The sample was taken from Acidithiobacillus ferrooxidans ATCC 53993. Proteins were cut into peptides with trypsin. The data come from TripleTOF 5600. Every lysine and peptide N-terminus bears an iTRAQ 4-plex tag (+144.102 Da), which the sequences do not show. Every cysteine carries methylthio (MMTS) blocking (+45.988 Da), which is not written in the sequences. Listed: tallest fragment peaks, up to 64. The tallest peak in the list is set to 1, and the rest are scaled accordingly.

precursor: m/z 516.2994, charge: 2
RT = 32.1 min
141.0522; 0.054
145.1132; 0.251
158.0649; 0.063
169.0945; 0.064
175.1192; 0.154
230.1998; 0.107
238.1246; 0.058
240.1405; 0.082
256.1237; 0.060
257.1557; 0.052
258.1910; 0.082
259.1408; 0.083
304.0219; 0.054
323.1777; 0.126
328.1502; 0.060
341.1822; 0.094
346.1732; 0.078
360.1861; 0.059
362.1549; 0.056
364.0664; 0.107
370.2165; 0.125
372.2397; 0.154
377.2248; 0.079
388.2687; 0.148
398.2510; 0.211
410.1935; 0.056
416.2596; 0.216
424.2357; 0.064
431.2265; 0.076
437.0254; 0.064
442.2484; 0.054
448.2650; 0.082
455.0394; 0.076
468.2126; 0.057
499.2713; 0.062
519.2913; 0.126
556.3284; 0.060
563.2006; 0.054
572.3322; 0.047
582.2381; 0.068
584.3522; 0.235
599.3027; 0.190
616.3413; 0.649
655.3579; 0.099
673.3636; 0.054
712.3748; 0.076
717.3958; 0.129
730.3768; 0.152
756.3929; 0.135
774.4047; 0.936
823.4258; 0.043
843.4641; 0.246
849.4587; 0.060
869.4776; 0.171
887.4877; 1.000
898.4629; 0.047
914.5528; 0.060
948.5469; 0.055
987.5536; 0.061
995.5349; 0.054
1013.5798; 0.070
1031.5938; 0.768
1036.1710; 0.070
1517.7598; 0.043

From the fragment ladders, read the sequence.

The precursor at m/z 516.2994 with charge 2+ has a neutral mass of 1030.584 Da.

Starting from water plus a proton (19.018), the y series reads from the C-terminus:
y1 175.1192: +156.1014 = R
y 519.2913: +344.1721 = a gap that this step does not resolve
y 616.3413: +97.0500 = P
y 717.3958: +101.0545 = T
y 774.4047: +57.0089 = G
Gap from the last y ion to MH+: 257.19 = L/I with the terminal +144.10

Series: b; read from: N-terminus; start: a proton (1.007):
b1 258.1910: +257.1837 = L/I with the terminal +144.10
b3 416.2596: +158.0686 = possibly A + S, or G + T (order not shown)
b5 584.3522: +168.0926 = possibly A + P (order not shown)

Across the two ladders, b 584.3522 to the complement of y 519.2913: 71.04 = A
Across the two ladders, b 584.3522 to the complement of y 175.1192: 273.13 = possibly S + W (order not shown)

These steps get as far as LGTPA[273.13]R, leaving the gaps open. Leu and Ile weigh the same, so both are written L.

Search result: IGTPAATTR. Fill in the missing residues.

273.13 Da is ATT, whose residues add up to 273.132.
Total: 1030.589 Da calculated, 1030.584 Da from the precursor.

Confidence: 99%
Fragment assignments:
175.12: y1
230.20: a1
258.19: b1
259.14: y2-NH3
341.18: int TPAA
360.19: y3-NH3
388.27: a3
398.25: b3-H2O
416.26: b3
431.23: y4-NH3
519.29: y5
584.35: b5
616.34: y6
717.40: y7
756.39: y8-H2O
774.40: y8
1031.59: precursor